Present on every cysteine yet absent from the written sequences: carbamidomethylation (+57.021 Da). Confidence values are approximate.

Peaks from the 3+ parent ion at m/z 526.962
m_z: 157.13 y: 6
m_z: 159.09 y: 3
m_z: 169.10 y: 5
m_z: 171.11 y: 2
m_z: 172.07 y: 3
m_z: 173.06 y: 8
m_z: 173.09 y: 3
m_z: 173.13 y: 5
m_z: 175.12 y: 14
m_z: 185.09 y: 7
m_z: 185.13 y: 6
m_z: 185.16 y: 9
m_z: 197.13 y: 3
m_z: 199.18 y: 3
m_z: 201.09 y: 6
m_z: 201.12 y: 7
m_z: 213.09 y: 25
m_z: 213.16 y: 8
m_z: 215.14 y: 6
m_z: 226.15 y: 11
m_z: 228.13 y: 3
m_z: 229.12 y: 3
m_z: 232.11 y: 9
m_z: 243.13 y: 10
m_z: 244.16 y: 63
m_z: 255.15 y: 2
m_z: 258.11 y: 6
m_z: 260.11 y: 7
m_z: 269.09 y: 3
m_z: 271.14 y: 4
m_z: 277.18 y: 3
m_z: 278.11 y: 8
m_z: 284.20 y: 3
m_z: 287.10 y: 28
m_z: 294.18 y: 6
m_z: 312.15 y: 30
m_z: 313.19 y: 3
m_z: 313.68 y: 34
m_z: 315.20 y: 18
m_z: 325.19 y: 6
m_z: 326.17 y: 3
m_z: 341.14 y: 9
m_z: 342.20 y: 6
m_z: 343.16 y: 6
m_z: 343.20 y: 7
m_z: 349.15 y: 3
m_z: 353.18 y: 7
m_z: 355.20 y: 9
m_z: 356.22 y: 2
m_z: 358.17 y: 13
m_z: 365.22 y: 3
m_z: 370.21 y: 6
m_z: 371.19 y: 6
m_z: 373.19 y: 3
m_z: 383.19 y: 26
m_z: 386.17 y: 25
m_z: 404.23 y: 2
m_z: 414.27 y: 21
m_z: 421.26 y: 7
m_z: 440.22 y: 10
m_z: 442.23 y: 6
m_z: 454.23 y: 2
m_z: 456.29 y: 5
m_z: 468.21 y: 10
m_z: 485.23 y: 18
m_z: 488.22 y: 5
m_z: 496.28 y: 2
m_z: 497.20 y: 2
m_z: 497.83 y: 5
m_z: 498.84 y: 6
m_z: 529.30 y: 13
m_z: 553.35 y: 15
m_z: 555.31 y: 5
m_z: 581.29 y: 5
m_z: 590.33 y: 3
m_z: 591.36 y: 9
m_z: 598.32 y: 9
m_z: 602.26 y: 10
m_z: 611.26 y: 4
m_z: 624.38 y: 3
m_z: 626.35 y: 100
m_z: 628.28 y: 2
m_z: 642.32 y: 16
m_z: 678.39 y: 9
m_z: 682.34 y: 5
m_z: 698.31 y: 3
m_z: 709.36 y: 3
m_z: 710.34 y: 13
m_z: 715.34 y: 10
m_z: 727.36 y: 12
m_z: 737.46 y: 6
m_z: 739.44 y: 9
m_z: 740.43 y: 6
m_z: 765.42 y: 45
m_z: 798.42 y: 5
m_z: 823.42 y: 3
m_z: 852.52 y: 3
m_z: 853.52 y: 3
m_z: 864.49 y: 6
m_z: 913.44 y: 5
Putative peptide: DGNVVIELLPDVAPK (confident)
PTMs: none
Chemical formula: C71H119N17O23
Calculated mass: 1577.8665 Da
Matched intensity: 60%
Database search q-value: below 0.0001
Taxon: Ruegeria pomeroyi
Stretches of unproven order: D1-G2, P14-K15
Identified fragments:
169.10  AP internal
171.11  VA internal
172.07  GN internal
173.06  b2
185.09  PD-28 internal
185.16  VI-28 internal
213.09  PD internal
213.16  VI internal
215.14  IE-28 internal
226.15  y2-18
243.13  IE internal
244.16  y2
269.09  b3-18
271.14  GNV internal
287.10  b3
312.15  PDV internal
313.19  NVV internal
313.68  y6^2+
315.20  y3
342.20  VIE internal
358.17  a4
370.21  GNVV internal
383.19  PDVA internal
386.17  b4
414.27  y4
468.21  b5-17
485.23  b5
529.30  y5
581.29  b6-17
598.32  b6
626.35  y6
709.36  b7-18
710.34  b7-17
727.36  b7
739.44  y7
823.42  b8-17
852.52  y8
853.52  y8 isotope

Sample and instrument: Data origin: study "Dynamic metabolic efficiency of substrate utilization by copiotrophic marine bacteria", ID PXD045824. Species listed for the study: Alteromonas macleodii and Ruegeria pomeroyi DSS-3. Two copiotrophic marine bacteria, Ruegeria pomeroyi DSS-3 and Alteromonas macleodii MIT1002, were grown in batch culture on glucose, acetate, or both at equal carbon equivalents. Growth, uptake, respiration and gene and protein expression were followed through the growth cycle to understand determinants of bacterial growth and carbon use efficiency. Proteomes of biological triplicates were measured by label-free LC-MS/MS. The sample: strain: DSS-3; material: cells; medium: acetate. The sample was digested using trypsin. Instrument used: Orbitrap Fusion.